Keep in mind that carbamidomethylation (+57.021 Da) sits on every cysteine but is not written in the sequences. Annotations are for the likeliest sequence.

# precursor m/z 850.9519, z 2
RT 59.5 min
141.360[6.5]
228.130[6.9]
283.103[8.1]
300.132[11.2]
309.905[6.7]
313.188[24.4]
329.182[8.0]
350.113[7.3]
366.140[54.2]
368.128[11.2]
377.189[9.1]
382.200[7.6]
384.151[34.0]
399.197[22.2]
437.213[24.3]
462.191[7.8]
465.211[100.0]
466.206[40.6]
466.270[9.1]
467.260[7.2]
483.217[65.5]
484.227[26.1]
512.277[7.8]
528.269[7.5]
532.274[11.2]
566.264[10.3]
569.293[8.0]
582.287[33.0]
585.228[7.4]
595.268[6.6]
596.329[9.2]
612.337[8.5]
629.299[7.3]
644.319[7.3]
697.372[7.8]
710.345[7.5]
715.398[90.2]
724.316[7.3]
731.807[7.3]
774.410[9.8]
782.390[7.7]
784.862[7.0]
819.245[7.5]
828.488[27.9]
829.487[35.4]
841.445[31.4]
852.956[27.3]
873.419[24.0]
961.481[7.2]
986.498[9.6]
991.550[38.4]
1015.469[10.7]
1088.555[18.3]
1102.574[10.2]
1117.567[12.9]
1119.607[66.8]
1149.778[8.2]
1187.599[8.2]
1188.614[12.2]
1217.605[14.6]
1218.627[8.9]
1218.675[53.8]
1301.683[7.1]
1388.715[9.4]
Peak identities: 283.103 -> b3, 366.140 -> b4-H2O, 384.151 -> b4, 465.211 -> b5-H2O, 483.217 -> b5, 569.293 -> int. PTLQE, 582.287 -> b6, 710.345 -> b7, 715.398 -> y6, 828.488 -> y7, 873.419 -> b8, 986.498 -> b9, 991.550 -> y8, 1102.574 -> y9-NH3, 1119.607 -> y9, 1218.675 -> y10
Best match: [Gln->pyro-Glu]-QNGTVVQYLPTLQEK (near certain)
PTMs: cyclisation to pyroglutamate on the N-terminus; Formula: C76H121N19O25; Calculated monoisotopic mass: 1699.8781 Da; Precursor mass error: +6.5 ppm; Intensity explained: 52%; Taxon: Homo sapiens; Observed mass: 1699.889 Da; Residues the ladder does not order: Q1-G3, P10-K15
Likely also present: QAIGIEVELNEIESR, charge 2, m/z 850.45; its peaks: 313.188 -> b3, 612.337 -> b6, 1088.555 -> y9, 1217.605 -> y10

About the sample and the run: The specimen is from Homo sapiens. Sample details: strain: FreeStyle 293-F; material: cells; treatment: biotinylated GCGR antagonist; dose: 1 µM; time: 10 min. Proteins were subjected to digestion with trypsin.